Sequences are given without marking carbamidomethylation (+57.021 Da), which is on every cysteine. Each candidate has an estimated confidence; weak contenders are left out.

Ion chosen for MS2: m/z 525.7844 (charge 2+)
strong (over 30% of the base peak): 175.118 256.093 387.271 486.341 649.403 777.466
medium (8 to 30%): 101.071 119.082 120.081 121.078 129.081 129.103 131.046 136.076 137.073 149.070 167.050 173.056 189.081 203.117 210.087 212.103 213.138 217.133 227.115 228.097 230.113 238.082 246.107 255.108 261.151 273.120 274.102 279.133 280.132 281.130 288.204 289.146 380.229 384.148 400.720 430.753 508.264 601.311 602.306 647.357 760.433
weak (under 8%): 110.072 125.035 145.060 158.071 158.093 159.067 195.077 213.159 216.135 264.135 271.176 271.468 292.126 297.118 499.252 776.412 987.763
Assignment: DGTQYVVLR
Confidence: very high, 99%
Modifications: none | Chemical formula: C46H75N13O15 | Monoisotopic mass: 1049.5506 Da
Matched peaks: y5 (649.403), y4 (486.341), y6 (777.466), y3 (387.271), y1 (175.118), b3-H2O (256.093), y2 (288.204), y6-NH3 (760.433), int. TQ (230.113), immonium Q (101.071), int. TQ-H2O (212.103), b2 (173.056), b3 (274.102), immonium Y (136.076), y7-H2O++ (430.753), b4-H2O (384.148), a3 (246.107), int. QY-CO (264.135), a2 (145.060), y1-NH3 (158.093), y2-NH3 (271.176), int. VL (213.159), int. QY (292.126)

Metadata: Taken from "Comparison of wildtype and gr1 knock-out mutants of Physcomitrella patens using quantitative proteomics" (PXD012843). Organism: Physcomitrium patens. 15N metabolic labelling of protonema, mill homogenisation, SDS extraction, FASP tryptic digestion; nanoLC C18 50 cm gradient on Q Exactive Plus, positive mode, top-12 HCD data-dependent acquisition. Proteolysis: trypsin. The method of fragmentation was HCD.